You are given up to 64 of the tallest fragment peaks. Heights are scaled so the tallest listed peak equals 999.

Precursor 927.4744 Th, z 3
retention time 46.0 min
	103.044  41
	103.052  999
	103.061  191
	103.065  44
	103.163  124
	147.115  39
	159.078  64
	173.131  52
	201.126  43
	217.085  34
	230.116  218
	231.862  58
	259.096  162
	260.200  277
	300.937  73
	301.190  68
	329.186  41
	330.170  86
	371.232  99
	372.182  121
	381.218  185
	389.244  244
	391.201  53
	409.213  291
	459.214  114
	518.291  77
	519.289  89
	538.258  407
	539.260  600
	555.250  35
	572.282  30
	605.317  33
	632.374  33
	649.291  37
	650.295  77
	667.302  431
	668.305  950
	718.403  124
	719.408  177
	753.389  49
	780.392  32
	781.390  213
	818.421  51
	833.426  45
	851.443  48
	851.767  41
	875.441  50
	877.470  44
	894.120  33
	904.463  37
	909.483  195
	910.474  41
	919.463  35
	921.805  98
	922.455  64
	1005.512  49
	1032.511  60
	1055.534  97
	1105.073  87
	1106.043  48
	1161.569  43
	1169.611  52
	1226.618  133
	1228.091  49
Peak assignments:
159.078 b2
230.116 b3
301.190 a4
329.186 b4
555.250 b6-NH3
572.282 y10-H2O++
605.317 y5
718.403 y6
833.426 y7
904.463 y8
919.463 b9
921.805 precursor-NH3+++
922.455 y16-H2O++
1032.511 y9
1055.534 y18++
1105.073 y19++
1161.569 y10
1169.611 y20++
1226.618 y21++
Peptide call: TGAVNEVTFRPGDKFEQADITTRPM [fairly confident, 90%]
Monoisotopic mass: 2779.3599 Da
Error: +14.9 ppm
Explained intensity: 16%
Cleavages seen: 13 of 24
Cleavage: one end was not made by the enzyme

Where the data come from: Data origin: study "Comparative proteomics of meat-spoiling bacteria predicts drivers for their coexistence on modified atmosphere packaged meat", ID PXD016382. The sample: material: bacterial cells; medium: meat simulation medium; time: exponential growth phase. Digest: trypsin. Peptides were fragmented with HCD and the spectra were recorded on Q Exactive HF-X.